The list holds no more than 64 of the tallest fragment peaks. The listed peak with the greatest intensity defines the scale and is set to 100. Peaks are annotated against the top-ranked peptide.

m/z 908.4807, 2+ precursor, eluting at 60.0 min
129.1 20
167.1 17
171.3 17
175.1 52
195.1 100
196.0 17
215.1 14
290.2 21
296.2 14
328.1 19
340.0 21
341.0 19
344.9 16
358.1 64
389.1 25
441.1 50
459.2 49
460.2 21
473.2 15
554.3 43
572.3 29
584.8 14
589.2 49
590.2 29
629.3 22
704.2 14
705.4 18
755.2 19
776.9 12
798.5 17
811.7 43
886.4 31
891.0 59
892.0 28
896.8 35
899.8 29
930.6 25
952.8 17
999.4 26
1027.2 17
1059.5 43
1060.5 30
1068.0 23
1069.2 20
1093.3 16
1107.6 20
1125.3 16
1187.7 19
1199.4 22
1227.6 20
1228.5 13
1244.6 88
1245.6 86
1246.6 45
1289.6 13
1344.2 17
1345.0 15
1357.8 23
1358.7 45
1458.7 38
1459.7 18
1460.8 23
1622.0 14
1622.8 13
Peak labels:
y1 +R 175.1
y2 +D 290.2
y5 +SVL 589.2
y6 +D 704.2
y8 +LI 930.6
y9 +E 1059.5
y10 +K 1187.7
y11 +G 1244.6
y12 +I 1357.8
y13 +T 1458.7
y14 2+ +Y 811.7
b2 +GH 195.1
b3 +Y 358.1
b4 +T 459.2
b6 +IG 629.3
b8 +KE 886.4
b9 +L 999.4
b11 +ID 1227.6
b3-H2O 340.0
b4-H2O 441.1
b5-H2O 554.3
a2 167.1
b5 or y5-NH3 572.3
b4 iso1 460.2
y9 iso1 1060.5
b11 iso1 1228.5
y11 iso1 1245.6
y13 iso1 1459.7
Best hit: GHYTIGKELIDSVLDR
Probability correct: 0.99
Other contenders: n/a
Modified residues: none
Molecular formula: C80H130N22O26
Monoisotopic mass: 1814.9527 Da
Explained intensity: 58%
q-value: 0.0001

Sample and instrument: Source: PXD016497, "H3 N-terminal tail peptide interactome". The sample under study is from Xenopus laevis. Conditions of this sample: material: egg extract; extract: biotinylated H3.3 N-terminal tail peptide pull-down, streptavidin beads. Peptides were produced with trypsin as the protease. Instrument and fragmentation method: Orbitrap Fusion, HCD. Fragment m/z values are accurate only to about 0.5.